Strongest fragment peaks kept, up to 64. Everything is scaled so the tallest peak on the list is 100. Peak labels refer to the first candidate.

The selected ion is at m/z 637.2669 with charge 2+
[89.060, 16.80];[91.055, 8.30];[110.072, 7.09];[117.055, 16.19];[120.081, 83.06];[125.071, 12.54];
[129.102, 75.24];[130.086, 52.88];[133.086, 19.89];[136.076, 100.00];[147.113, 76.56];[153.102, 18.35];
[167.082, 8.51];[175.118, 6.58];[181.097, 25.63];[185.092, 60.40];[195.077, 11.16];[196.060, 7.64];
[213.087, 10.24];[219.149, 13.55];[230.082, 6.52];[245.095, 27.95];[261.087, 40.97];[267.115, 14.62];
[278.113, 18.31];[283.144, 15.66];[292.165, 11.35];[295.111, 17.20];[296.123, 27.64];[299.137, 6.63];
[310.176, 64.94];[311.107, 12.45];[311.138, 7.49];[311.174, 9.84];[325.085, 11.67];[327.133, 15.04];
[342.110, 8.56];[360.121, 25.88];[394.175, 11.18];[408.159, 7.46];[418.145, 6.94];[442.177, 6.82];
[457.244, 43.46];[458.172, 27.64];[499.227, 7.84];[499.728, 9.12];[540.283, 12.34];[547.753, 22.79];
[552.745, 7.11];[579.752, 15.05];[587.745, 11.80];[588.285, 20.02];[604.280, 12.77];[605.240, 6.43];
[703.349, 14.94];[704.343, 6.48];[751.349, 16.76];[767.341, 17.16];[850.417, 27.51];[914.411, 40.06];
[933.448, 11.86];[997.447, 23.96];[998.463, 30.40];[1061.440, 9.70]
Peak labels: 147.113 -> y1 +K, 310.176 -> y2 +Y, 457.244 -> y3 +F, 588.285 -> y4 +M, 751.349 -> y5 +Y, 914.411 -> y6 +Y, 1061.440 -> y7 +M[Oxidation], 579.752 -> y8^2+ +P, 213.087 -> b2 +DP, 360.121 -> b3 +M[Oxidation], 129.102 -> y1-H2O, 130.086 -> y1-NH3, 292.165 -> y2-H2O, 997.447 -> y7-CH4SO, 547.753 -> y8-CH4SO^2+, 195.077 -> b2-H2O, 296.123 -> b3-CH4SO, 342.110 -> b3-H2O, 185.092 -> a2, 245.095 -> internal-PM[Oxidation], 267.115 -> internal-YM-CO, 283.144 -> internal-FY-CO, 295.111 -> internal-YM, 299.137 -> internal-YY-CO, 311.107 -> internal-M[Oxidation]Y, 311.138 -> internal-FY, 327.133 -> internal-YY, 408.159 -> internal-PM[Oxidation]Y, 442.177 -> internal-YMF, 458.172 -> internal-YYM, 605.240 -> internal-YYMF, 120.081 -> immonium F, 136.076 -> immonium Y
Proposed peptide: DPM[Oxidation]YYMFYK
Est. probability: 99%
Other contenders: none
Chemical formula: C61H80N10O16S2; Mass error: -0.2 ppm; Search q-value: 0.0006; Organism: Drosophila melanogaster; Measured neutral mass: 1272.519 Da; Order taken from the database: none

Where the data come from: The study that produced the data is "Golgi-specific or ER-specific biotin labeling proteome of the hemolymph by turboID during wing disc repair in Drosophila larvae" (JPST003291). Taxonomy: Drosophila melanogaster. Sample details: material: larval hemolymph; genotype: fat body Mgat2-V5-TurboID (Golgi-targeted); treatment: wing disc ablation. Proteolysis was carried out with trypsin. Measured on Q Exactive (HCD).